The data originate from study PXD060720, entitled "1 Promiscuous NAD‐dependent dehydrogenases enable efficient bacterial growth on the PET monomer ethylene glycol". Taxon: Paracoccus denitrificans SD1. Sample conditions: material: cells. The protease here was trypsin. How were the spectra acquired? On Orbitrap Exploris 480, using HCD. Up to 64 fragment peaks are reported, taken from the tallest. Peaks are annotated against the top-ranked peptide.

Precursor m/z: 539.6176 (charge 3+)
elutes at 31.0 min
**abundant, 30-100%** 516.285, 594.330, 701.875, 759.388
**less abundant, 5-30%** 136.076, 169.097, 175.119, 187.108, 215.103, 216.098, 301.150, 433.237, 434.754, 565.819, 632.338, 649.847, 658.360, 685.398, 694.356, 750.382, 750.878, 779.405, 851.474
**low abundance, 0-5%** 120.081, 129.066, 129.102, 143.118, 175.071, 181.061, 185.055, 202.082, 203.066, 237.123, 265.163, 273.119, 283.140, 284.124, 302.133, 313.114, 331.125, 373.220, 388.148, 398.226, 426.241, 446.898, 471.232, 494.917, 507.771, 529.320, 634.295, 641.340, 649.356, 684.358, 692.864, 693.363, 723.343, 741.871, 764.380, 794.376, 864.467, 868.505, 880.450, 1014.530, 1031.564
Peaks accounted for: 175.119 y1 +R, 373.220 y3 +PT, 529.320 y4 +R, 265.163 y4++, 658.360 y5 +E, 868.505 y7 +PI, 434.754 y7++, 1031.564 y8 +Y, 516.285 y8++, 565.819 y9++ +V, 594.330 y10++ +G, 701.875 y12++ +SQ, 759.388 y13++ +N[Deamidated], 215.103 b2 +VN[Deamidated], 302.133 b3 +S, 641.340 y5-NH3, 851.474 y7-NH3, 426.241 y7-NH3++, 1014.530 y8-NH3, 507.771 y8-NH3++, 649.356 y11-H2O++, 649.847 y11-NH3++, 692.864 y12-H2O++, 693.363 y12-NH3++, 750.382 y13-H2O++, 750.878 y13-NH3++, 284.124 b3-H2O, 187.108 a2, 175.071 internal N[Deamidated]S-CO, 185.055 internal N[Deamidated]S-H2O, 203.066 internal N[Deamidated]S, 216.098 internal SQ, 273.119 internal SQG, 313.114 internal N[Deamidated]SQ-H2O, 331.125 internal N[Deamidated]SQ, 388.148 internal N[Deamidated]SQG, 136.076 immonium Y
Best match: VN[Deamidated]SQGVYPIERPTR (high, 99%)
Mods: deamidation on N2 | Elemental formula: C70H113N21O23 | Theoretical neutral mass: 1615.8318 Da | Precursor mass error: -0.5 ppm | Explained intensity: 82% | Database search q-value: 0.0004 | Organism: Paracoccus denitrificans